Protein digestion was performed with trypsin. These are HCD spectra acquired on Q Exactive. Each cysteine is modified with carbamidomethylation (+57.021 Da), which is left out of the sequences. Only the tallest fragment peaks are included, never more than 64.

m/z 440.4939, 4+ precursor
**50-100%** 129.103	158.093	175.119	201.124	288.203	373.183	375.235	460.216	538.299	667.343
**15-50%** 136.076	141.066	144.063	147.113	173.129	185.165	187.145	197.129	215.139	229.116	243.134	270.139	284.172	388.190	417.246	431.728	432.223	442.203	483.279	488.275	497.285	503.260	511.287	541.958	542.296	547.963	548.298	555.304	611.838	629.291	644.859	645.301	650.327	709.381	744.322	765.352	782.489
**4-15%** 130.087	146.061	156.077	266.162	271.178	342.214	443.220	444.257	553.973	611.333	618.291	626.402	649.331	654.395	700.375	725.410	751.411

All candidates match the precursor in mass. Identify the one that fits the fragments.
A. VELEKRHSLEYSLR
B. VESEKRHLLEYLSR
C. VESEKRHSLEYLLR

A, peptide VELEKRHSLEYSLR. Compare the matched b and y ions: 9 for A, 7 for B and 4 for C.

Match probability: 99%
Annotated peaks:
136.08 imm(Y)
158.09 y1-NH3
175.12 y1
201.12 a2
215.14 int(EL-CO)
229.12 b2
243.13 int(EL)
271.18 y2-NH3
288.20 y2
375.24 y3
538.30 y4
611.33 b10^2
611.84 b10^2 iso1
644.86 y10^2
649.33 y5-H2O
667.34 y5
700.38 y11-H2O^2
709.38 y11^2